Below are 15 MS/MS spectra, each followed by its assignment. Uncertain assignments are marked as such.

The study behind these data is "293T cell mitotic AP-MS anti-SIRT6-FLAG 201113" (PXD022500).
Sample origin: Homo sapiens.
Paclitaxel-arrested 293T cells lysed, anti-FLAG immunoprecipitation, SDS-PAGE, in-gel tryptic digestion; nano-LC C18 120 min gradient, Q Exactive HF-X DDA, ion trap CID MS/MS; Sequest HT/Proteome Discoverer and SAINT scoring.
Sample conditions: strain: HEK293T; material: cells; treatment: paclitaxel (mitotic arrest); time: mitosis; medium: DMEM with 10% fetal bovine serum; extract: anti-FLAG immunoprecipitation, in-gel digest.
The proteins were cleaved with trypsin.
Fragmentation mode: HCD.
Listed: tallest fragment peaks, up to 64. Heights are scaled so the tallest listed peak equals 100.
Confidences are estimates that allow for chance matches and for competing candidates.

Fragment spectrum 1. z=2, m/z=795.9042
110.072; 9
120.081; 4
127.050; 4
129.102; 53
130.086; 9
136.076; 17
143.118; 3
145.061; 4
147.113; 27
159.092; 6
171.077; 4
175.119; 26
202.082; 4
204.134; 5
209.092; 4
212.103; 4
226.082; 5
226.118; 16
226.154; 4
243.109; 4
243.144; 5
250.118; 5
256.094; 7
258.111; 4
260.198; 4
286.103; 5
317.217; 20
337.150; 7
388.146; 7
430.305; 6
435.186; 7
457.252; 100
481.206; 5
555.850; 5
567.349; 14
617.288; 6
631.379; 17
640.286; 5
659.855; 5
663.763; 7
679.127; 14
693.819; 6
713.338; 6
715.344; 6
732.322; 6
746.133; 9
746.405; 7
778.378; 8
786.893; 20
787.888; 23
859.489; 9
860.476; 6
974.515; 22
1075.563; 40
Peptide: GSENKTDLDNSIGIK, near certain
Cleavages seen: 11 of 14
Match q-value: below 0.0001
Taxon: Homo sapiens
Order not shown by the fragments: G1-S2, E3-N4, N10-S11
Annotation: 127.050 = b2-H2O | 129.102 = y1-H2O | 130.086 = y1-NH3 | 145.061 = b2 | 147.113 = y1 | 256.094 = b3-H2O | 260.198 = y2 | 317.217 = y3 | 388.146 = b4 | 430.305 = y4 | 617.288 = b6 | 631.379 = y6 | 732.322 = b7 | 746.405 = y7 | 786.893 = prec-H2O 2+ | 859.489 = y8 | 974.515 = y9 | 1075.563 = y10

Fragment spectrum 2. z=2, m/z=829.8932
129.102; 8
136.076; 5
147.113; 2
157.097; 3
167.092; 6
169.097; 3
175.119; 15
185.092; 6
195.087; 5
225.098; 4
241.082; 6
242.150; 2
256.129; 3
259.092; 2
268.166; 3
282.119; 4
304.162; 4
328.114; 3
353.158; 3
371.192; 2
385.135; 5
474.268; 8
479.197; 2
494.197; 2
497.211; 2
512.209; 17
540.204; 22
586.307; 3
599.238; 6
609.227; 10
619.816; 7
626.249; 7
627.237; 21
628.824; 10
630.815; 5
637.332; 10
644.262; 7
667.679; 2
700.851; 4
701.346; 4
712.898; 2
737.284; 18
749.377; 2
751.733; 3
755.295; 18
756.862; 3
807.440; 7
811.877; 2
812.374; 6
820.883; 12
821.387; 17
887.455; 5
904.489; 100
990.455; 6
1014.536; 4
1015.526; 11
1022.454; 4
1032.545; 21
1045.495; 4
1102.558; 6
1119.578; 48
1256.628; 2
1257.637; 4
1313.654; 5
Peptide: (+42.01)-SESGHSQPGLYGIER, near certain
Cleavages seen: 11 of 14
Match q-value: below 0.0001
Taxon: Homo sapiens
Order not shown by the fragments: S1-E2, G9-L10, G12-I13
Annotation: 136.076 = immonium Y | 167.092 = int. GH-CO | 175.119 = y1 | 195.087 = int. GH | 225.098 = int. HS | 241.082 = b2-H2O | 259.092 = b2 | 268.166 = int. PGL | 282.119 = int. SGH | 304.162 = y2 | 328.114 = b3-H2O | 353.158 = int. HSQ | 385.135 = b4-H2O | 474.268 = y4 | 512.209 = a5 | 540.204 = b5 | 599.238 = a6 | 609.227 = b6-H2O | 619.816 = y11-H2O 2+ | 627.237 = b6 | 628.824 = y11 2+ | 637.332 = y5 | 700.851 = y13 2+ | 737.284 = b7-H2O | 755.295 = b7 | 756.862 = y14-NH3 2+ | 807.440 = y7 | 820.883 = prec-H2O 2+ | 821.387 = prec-NH3 2+ | 887.455 = y8-NH3 | 904.489 = y8 | 1014.536 = y9-H2O | 1015.526 = y9-NH3 | 1022.454 = b10 | 1032.545 = y9 | 1102.558 = y10-NH3 | 1119.578 = y10 | 1256.628 = y11 | 1313.654 = y12

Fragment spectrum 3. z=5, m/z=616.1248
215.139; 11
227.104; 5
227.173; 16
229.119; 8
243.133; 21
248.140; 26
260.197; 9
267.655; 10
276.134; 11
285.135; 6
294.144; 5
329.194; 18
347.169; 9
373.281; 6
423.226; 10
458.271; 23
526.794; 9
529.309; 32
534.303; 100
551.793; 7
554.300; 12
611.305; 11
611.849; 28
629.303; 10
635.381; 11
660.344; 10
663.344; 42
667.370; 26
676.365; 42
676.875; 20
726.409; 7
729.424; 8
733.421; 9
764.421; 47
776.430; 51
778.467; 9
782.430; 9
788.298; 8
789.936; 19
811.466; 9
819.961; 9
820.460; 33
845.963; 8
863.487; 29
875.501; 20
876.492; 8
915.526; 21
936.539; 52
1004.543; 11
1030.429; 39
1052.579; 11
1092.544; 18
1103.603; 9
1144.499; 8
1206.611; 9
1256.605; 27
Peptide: LLELFHVC(+57.02)EDLENIEGLHHLYEIIK, very likely
Cleavages seen: 11 of 24
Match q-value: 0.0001
Taxon: Homo sapiens
Order not shown by the fragments: E3-D10, L11-E12, N13-I14, G16-L17, Y21-E22, I24-K25
Annotation: 227.173 = b2 | 260.197 = y2 | 373.281 = y3 | 458.271 = y7 2+ | 526.794 = y8 2+ | 611.849 = y10 2+ | 667.370 = y11-H2O 2+ | 676.365 = y11 2+ | 778.467 = y6 | 789.936 = y13 2+ | 915.526 = y7 | 1052.579 = y8 | 1206.611 = b20 2+ | 1256.605 = b10

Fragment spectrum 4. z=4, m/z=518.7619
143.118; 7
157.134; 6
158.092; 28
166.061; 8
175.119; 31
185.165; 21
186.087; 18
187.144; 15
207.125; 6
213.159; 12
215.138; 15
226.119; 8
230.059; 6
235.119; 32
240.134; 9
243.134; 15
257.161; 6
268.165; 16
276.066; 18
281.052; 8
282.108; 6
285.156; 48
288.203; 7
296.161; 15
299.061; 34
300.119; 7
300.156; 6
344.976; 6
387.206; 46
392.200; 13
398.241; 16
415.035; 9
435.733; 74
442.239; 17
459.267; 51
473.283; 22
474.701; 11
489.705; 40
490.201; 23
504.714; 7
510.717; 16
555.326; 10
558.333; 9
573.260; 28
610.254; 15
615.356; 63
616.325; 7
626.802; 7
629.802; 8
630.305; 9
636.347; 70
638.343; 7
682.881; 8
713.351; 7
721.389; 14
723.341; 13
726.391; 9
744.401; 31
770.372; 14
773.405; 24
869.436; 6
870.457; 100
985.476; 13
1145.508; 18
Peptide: NAVIVDTTIC(+57.02)DPHYNLAR, near certain
Cleavages seen: 11 of 17
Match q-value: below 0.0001
Taxon: Homo sapiens
Order not shown by the fragments: N1-A2, V5-T8, N15-A17
Annotation: 158.092 = a2 | 175.119 = y1 | 185.165 = int. VI-CO | 186.087 = b2 | 187.144 = int. TI-CO | 207.125 = int. PH-CO | 213.159 = int. VI | 215.138 = int. TI | 235.119 = int. PH | 257.161 = a3 | 276.066 = int. C(+57.02)D | 285.156 = b3 | 387.206 = y6 2+ | 398.241 = b4 | 435.733 = y7 2+ | 473.283 = y4 | 573.260 = y9 2+ | 629.802 = y10 2+ | 630.305 = y10 2+ isotope | 636.347 = y5 | 773.405 = y6 | 870.457 = y7 | 985.476 = y8 | 1145.508 = y9

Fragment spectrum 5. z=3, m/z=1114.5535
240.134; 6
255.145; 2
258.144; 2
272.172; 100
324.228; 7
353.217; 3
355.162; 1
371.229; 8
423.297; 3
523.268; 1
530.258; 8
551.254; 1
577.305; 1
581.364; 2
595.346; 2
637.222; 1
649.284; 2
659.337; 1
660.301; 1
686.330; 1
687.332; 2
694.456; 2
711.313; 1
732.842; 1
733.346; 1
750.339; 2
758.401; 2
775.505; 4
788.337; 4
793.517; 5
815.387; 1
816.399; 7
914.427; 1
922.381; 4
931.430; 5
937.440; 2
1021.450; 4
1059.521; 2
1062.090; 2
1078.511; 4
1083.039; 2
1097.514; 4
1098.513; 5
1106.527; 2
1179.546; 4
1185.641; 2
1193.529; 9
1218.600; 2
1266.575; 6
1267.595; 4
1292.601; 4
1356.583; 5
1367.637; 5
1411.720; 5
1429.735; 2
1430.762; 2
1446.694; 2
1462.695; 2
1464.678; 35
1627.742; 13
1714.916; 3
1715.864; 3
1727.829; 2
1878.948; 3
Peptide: EKIPIIVGDYGPM(+15.99)WVYPTSTFDC(+57.02)VVADPR, very likely
Cleavages seen: 16 of 28
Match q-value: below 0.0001
Taxon: Homo sapiens
Order not shown by the fragments: E1-K2, P4-I5, G8-G11, P12-M13, W14-V15, C23-D27, P28-R29
Annotation: 240.134 = b2-H2O | 255.145 = y2-NH3 | 258.144 = b2 | 272.172 = y2 | 324.228 = int. IPI | 353.217 = b3-H2O | 371.229 = b3 | 423.297 = int. PIIV | 581.364 = b5 | 595.346 = int. PIIVGD | 649.284 = int. PTSTFD | 694.456 = b6 | 732.842 = y13 2+ | 733.346 = y13 2+ isotope | 775.505 = b7-H2O | 793.517 = b7 | 816.399 = y7 | 931.430 = y8 | 1021.450 = y17-H2O 2+ | 1078.511 = y9 | 1098.513 = y19-H2O 2+ | 1179.546 = y10 | 1185.641 = b11 | 1266.575 = y11 | 1367.637 = y12 | 1411.720 = b13-H2O | 1429.735 = b13 | 1464.678 = y13 | 1627.742 = y14

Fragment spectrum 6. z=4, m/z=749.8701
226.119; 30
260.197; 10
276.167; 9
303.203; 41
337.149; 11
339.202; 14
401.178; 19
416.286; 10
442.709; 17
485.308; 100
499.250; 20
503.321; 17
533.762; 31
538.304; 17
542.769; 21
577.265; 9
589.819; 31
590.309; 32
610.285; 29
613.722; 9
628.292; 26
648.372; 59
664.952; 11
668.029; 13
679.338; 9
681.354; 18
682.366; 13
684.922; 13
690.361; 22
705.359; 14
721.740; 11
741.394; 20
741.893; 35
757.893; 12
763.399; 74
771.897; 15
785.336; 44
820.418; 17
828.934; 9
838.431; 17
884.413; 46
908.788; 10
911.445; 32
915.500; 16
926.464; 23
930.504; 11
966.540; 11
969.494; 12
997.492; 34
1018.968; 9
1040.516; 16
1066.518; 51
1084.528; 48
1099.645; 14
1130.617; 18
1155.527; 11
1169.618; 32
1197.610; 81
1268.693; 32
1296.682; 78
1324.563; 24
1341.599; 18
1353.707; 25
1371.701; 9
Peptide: EDKPSAPIKPTNTYIGEDNYDYPQIK, near certain
Cleavages seen: 12 of 25
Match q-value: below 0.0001
Taxon: Homo sapiens
Order not shown by the fragments: E1-A6, P7-I8, K9-T13, G16-E17, P23-Q24, I25-K26
Annotation: 260.197 = y2 | 339.202 = int. PQI | 485.308 = y4 | 577.265 = int. PTNTY | 610.285 = b6-H2O | 628.292 = b6 | 648.372 = y5 | 681.354 = b13-H2O 2+ | 690.361 = b13 2+ | 763.399 = y6 | 771.897 = b14 2+ | 820.418 = b8-H2O | 838.431 = b8 | 926.464 = y7 | 1040.516 = y8 | 1155.527 = y9 | 1324.563 = y11-NH3 | 1341.599 = y11

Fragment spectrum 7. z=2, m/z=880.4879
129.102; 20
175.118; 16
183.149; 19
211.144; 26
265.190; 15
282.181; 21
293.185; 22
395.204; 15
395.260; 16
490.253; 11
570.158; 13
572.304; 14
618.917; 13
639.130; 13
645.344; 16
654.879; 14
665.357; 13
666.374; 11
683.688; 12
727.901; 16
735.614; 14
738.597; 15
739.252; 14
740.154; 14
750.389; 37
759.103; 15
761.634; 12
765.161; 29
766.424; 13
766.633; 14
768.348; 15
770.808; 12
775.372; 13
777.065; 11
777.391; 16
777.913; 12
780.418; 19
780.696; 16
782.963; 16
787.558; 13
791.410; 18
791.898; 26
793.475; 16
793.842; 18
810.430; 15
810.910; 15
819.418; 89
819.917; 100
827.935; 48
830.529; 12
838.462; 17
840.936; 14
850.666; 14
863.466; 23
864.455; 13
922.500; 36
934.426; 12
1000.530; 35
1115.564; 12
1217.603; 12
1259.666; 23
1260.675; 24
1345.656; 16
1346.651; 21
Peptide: VLDGPEKVPVVHVDEK, toss-up
Annotation: 129.102 = y1-H2O | 490.253 = y4 | 838.462 = b8 | 922.500 = y8 | 1260.675 = y11-H2O

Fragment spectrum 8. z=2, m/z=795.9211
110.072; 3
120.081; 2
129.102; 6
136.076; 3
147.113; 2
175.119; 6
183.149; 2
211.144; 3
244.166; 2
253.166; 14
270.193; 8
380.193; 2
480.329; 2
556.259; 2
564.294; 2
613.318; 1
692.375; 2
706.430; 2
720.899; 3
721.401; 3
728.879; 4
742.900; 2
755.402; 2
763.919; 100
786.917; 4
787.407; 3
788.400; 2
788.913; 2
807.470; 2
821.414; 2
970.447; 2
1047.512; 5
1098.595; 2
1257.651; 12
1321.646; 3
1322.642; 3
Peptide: IRPLPEEM(+15.99)LSYAR, very likely
Cleavages seen: 4 of 12
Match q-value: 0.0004
Taxon: Homo sapiens
Order not shown by the fragments: I1-R2, P3-L4, P5-E6, E7-A12
Annotation: 136.076 = immonium Y | 175.119 = y1 | 253.166 = b2-NH3 | 270.193 = b2 | 480.329 = b4 | 556.259 = y9 2+ | 692.375 = y6-CH4SO | 706.430 = b6 | 763.919 = prec-CH4SO 2+ | 786.917 = prec-H2O 2+ | 787.407 = prec-NH3 2+ | 821.414 = y7-CH4SO | 1047.512 = y9-CH4SO | 1257.651 = y11-CH4SO | 1321.646 = y11 | 1322.642 = y11 isotope

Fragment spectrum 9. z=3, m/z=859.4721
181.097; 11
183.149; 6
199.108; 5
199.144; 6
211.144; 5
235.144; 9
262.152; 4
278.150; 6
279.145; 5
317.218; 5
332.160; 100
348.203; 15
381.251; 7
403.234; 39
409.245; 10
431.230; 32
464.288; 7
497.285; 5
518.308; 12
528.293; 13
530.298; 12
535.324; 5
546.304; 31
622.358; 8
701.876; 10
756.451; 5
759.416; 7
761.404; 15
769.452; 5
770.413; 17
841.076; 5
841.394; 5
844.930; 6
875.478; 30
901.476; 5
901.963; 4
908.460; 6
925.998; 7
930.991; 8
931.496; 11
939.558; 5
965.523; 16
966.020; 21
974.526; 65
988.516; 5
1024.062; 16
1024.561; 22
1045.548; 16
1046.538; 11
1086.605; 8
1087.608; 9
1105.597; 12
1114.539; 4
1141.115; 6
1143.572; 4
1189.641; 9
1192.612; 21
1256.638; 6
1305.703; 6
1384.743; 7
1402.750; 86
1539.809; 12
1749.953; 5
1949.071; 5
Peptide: VVPAYVPTPIHPIFGGATHSAFGLK, near certain
Cleavages seen: 19 of 24
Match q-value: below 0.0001
Taxon: Homo sapiens
Order not shown by the fragments: P9-I10, A17-T18, G23-K25
Annotation: 181.097 = int. PT-H2O | 183.149 = int. PI-CO | 199.108 = int. PT | 199.144 = b2 | 211.144 = int. PI | 317.218 = y3 | 332.160 = int. PAY | 348.203 = int. PIH | 409.245 = int. PTPI | 431.230 = int. VPAY | 464.288 = y4 | 530.298 = b5 | 535.324 = y5 | 546.304 = int. PTPIH | 622.358 = y6 | 701.876 = y14 2+ | 759.416 = y7 | 761.404 = y15-H2O 2+ | 770.413 = y15 2+ | 875.478 = y17 2+ | 925.998 = y18 2+ | 931.496 = y9 | 965.523 = y19-H2O 2+ | 966.020 = y19-NH3 2+ | 974.526 = y19 2+ | 988.516 = y10 | 1024.062 = y20 2+ | 1024.561 = y20 2+ isotope | 1045.548 = y11 | 1105.597 = y21 2+ | 1141.115 = y22 2+ | 1189.641 = y23 2+ | 1192.612 = y12 | 1305.703 = y13 | 1384.743 = y14-H2O | 1402.750 = y14 | 1539.809 = y15 | 1749.953 = y17

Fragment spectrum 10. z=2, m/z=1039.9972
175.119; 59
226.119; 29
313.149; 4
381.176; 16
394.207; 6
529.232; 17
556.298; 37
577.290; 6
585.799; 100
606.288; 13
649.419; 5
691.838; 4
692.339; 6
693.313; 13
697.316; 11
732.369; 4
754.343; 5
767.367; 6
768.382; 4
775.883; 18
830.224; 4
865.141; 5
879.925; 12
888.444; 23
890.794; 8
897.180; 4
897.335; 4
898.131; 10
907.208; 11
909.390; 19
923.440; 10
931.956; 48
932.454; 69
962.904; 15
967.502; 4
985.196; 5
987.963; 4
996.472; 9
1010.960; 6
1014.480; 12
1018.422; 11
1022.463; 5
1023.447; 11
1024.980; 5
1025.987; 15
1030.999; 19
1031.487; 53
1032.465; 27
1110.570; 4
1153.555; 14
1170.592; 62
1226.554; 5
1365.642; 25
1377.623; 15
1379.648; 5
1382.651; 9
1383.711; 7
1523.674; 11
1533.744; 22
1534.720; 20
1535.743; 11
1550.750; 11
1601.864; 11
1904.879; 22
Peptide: SESPQPAPDWGSQRPFHR, very likely
Cleavages seen: 8 of 17
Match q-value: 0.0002
Taxon: Homo sapiens
Order not shown by the fragments: P4-Q5, P6-A7, P8-D9, W10-R14, P15-H17
Annotation: 175.119 = y1 | 226.119 = int. PQ | 313.149 = int. SPQ | 381.176 = int. PAPD | 394.207 = int. PQPA | 529.232 = b5 | 556.298 = y4 | 577.290 = y9-NH3 2+ | 585.799 = y9 2+ | 606.288 = int. PQPAPD | 691.838 = y11 2+ | 692.339 = y11 2+ isotope | 697.316 = b7 | 767.367 = y13-NH3 2+ | 775.883 = y13 2+ | 879.925 = y15-NH3 2+ | 888.444 = y15 2+ | 909.390 = b9 | 923.440 = y16-NH3 2+ | 931.956 = y16 2+ | 932.454 = y16 2+ isotope | 967.502 = y8-NH3 | 987.963 = y17-NH3 2+ | 996.472 = y17 2+ | 1030.999 = prec-H2O 2+ | 1031.487 = prec-NH3 2+ | 1153.555 = y9-NH3 | 1170.592 = y9 | 1365.642 = y11-NH3 | 1382.651 = y11 | 1523.674 = b14 | 1533.744 = y13-NH3 | 1550.750 = y13 | 1904.879 = b17

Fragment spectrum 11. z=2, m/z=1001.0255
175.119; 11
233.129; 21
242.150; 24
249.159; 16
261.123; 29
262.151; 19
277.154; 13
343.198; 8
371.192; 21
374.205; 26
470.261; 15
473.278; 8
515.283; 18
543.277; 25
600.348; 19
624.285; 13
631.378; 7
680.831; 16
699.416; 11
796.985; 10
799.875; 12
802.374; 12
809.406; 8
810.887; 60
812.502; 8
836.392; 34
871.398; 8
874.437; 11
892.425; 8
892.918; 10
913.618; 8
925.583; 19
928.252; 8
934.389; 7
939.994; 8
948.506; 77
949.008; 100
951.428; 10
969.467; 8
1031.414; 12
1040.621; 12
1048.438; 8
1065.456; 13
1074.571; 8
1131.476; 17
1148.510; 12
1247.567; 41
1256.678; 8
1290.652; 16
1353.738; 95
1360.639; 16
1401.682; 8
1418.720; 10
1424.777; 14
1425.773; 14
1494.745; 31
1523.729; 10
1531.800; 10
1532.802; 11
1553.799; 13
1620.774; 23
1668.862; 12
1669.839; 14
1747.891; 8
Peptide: LQEVLQSESDQLKENIK, very likely
Cleavages seen: 7 of 16
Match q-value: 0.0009
Taxon: Homo sapiens
Order not shown by the fragments: L1-Q2, S7-E8, S9-L12, K13-K17
Annotation: 242.150 = b2 | 343.198 = a3 | 371.192 = b3 | 470.261 = b4 | 631.378 = y5 | 1074.571 = y9 | 1290.652 = y11 | 1401.682 = y12-NH3 | 1418.720 = y12 | 1531.800 = y13 | 1532.802 = y13 isotope

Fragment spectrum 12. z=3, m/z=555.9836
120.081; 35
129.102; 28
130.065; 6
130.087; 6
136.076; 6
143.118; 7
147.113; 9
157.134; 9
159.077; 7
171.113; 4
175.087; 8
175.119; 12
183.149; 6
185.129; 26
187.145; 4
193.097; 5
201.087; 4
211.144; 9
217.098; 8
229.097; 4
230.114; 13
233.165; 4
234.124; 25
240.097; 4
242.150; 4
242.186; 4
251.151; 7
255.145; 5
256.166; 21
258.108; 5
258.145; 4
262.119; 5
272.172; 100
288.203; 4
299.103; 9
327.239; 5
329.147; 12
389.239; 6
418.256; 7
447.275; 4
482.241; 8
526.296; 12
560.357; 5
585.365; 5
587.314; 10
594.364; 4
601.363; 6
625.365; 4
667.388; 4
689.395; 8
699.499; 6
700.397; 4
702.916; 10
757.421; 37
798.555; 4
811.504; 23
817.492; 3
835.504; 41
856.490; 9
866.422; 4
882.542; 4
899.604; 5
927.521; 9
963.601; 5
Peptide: NFAEQLKPLVHLEK, near certain
Cleavages seen: 8 of 13
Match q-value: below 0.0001
Taxon: Homo sapiens
Order not shown by the fragments: N1-F2, E4-L6, P8-L9, L12-E13
Annotation: 120.081 = immonium F | 129.102 = y1-H2O | 130.087 = y1-NH3 | 147.113 = y1 | 234.124 = a2 | 258.145 = y2-H2O | 262.119 = b2 | 329.147 = int. AEQ | 389.239 = y3 | 418.256 = y7 2+ | 447.275 = int. PLVH | 526.296 = y4 | 560.357 = int. PLVHL | 594.364 = y10-NH3 2+ | 625.365 = y5 | 667.388 = y11 2+ | 689.395 = int. PLVHLE | 702.916 = y12 2+ | 817.492 = y7-H2O | 835.504 = y7 | 963.601 = y8

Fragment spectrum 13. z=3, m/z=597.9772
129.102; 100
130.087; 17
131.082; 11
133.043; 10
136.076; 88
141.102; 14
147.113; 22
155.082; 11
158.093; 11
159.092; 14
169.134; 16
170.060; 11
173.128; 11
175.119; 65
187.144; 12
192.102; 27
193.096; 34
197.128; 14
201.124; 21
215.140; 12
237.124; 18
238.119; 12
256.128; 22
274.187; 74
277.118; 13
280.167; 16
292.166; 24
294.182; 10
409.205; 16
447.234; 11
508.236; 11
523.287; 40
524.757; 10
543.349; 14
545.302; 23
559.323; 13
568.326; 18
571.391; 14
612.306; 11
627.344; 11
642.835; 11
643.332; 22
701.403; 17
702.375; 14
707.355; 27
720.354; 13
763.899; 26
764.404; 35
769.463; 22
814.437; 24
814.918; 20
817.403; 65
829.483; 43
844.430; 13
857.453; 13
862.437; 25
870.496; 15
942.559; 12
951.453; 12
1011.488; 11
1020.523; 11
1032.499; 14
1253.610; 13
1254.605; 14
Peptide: KHDPPLSSIPC(+57.02)LHYK, very likely
Cleavages seen: 6 of 14
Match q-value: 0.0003
Taxon: Homo sapiens
Order not shown by the fragments: K1-H2, D3-S8, C11-L12, H13-Y14
Annotation: 129.102 = y1-H2O | 130.087 = y1-NH3 | 133.043 = immonium C(cam) | 136.076 = immonium Y | 147.113 = y1 | 292.166 = y2-H2O | 409.205 = y6 2+ | 447.234 = y3 | 508.236 = int. PC(+57.02)LH | 720.354 = y5 | 763.899 = y13 2+ | 764.404 = y13 2+ isotope | 817.403 = y6 | 844.430 = b8-H2O | 862.437 = b8

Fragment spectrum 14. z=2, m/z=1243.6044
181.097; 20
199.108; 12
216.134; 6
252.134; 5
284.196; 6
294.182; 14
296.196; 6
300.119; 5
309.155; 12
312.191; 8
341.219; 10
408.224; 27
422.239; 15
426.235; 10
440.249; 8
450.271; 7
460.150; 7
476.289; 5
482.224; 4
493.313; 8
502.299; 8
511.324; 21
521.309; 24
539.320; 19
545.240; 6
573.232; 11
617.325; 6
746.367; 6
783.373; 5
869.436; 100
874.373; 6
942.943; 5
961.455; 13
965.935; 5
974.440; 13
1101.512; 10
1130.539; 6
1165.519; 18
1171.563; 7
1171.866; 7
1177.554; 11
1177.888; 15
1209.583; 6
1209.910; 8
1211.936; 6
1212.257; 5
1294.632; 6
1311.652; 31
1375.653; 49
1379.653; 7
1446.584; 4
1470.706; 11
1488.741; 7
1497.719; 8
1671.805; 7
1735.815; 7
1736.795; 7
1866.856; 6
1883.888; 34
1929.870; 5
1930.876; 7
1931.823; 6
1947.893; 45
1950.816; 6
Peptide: VGAPTIPDSC(+57.02)LPLGM(+15.99)SQEDNQLK, very likely
Cleavages seen: 10 of 22
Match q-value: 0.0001
Taxon: Homo sapiens
Order not shown by the fragments: V1-T5, P7-D8, S9-C10, P12-L13, G14-M15, S16-Q17, N20-K23
Annotation: 294.182 = int. PTI-H2O | 300.119 = int. PDS | 312.191 = int. PTI | 408.224 = b5-H2O | 426.235 = b5 | 460.150 = int. PDSC(+57.02) | 502.299 = y4 | 511.324 = a6 | 521.309 = b6-H2O | 539.320 = b6 | 573.232 = int. PDSC(+57.02)L | 617.325 = y5 | 746.367 = y6 | 961.455 = y8 | 965.935 = y17-NH3 2+ | 974.440 = y17 2+ | 1101.512 = y10-CH4SO | 1165.519 = y10 | 1311.652 = y12-CH4SO | 1375.653 = y12 | 1488.741 = y13 | 1671.805 = y15-CH4SO | 1735.815 = y15 | 1883.888 = y17-CH4SO | 1929.870 = y17-H2O | 1930.876 = y17-NH3 | 1947.893 = y17

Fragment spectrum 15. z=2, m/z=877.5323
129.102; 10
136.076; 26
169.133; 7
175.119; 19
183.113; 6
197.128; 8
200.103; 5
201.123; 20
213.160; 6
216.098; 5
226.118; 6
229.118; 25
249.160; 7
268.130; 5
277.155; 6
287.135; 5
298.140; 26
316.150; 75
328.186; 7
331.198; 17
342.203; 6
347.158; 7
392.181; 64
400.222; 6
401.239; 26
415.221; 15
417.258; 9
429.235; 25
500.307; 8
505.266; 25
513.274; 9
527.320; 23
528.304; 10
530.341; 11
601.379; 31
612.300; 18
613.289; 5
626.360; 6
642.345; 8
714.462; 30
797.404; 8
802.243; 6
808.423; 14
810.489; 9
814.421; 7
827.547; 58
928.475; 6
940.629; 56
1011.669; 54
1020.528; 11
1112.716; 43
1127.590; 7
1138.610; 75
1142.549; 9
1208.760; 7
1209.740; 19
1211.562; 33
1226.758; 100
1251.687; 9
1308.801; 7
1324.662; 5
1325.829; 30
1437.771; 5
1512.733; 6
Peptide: LSDLVNTAILIALNKR, near certain
Cleavages seen: 13 of 15
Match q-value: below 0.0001
Taxon: Homo sapiens
Order not shown by the fragments: L1-S2, N14-K15
Annotation: 175.119 = y1 | 183.113 = b2-H2O | 201.123 = b2 | 213.160 = int. LV | 216.098 = int. NT | 229.118 = int. DL | 287.135 = int. NTA | 298.140 = b3-H2O | 316.150 = b3 | 328.186 = int. DLV | 400.222 = int. NTAI | 401.239 = a4 | 415.221 = int. SDLV | 417.258 = y3 | 429.235 = b4 | 500.307 = a5 | 528.304 = b5 | 530.341 = y4 | 601.379 = y5 | 642.345 = b6 | 714.462 = y6 | 797.404 = b8-NH3 | 827.547 = y7 | 940.629 = y8 | 1011.669 = y9 | 1112.716 = y10 | 1209.740 = y11-NH3 | 1226.758 = y11 | 1308.801 = y12-NH3 | 1325.829 = y12